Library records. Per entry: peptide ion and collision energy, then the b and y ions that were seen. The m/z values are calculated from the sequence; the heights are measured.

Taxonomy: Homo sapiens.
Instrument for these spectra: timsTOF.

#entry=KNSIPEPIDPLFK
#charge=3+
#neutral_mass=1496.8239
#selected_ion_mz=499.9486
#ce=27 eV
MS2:
m/z 243.145 height 25 ann b2
m/z 415.245 height 69 ann y7++
m/z 443.261 height 31 ann b4
m/z 504.318 height 33 ann y4
m/z 540.314 height 66 ann b5
m/z 619.345 height 34 ann y5
m/z 669.357 height 6 ann b6
m/z 732.429 height 25 ann y6
m/z 829.482 height 100 ann y7
m/z 958.524 height 34 ann y8
END

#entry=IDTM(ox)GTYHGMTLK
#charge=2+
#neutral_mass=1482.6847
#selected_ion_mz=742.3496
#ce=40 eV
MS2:
m/z 260.197 height 70 ann y2
m/z 549.307 height 100 ann y5
m/z 686.365 height 14 ann y6
m/z 849.429 height 56 ann y7
m/z 1007.498 height 96 ann y9
m/z 1154.533 height 92 ann y10
m/z 1255.581 height 44 ann y11
END

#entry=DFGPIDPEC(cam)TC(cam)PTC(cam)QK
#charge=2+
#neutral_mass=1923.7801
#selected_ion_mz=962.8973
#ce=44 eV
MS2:
m/z 263.103 height 24 ann b2
m/z 435.202 height 43 ann y3
m/z 530.261 height 33 ann b5
m/z 536.250 height 43 ann y4
m/z 633.302 height 100 ann y5
m/z 645.288 height 48 ann b6
m/z 793.333 height 6 ann y6
m/z 871.383 height 65 ann b8
m/z 894.381 height 54 ann y7
m/z 1031.414 height 40 ann b9
m/z 1054.411 height 17 ann y8
m/z 1280.507 height 29 ann y10
END

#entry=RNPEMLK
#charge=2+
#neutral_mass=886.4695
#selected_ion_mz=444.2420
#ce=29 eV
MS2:
m/z 271.151 height 24 ann b2
m/z 391.237 height 18 ann y3
m/z 497.247 height 100 ann b4
m/z 520.280 height 38 ann y4
m/z 617.333 height 17 ann y5
m/z 628.287 height 51 ann b5
m/z 741.371 height 29 ann b6
END

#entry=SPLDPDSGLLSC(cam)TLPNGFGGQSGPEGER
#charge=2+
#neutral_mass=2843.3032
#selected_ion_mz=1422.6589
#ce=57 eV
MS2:
m/z 361.183 height 100 ann y3
m/z 731.332 height 68 ann y7
m/z 769.336 height 79 ann b8
m/z 995.504 height 53 ann b10
m/z 1343.615 height 12 ann b13
m/z 1456.699 height 44 ann b14
END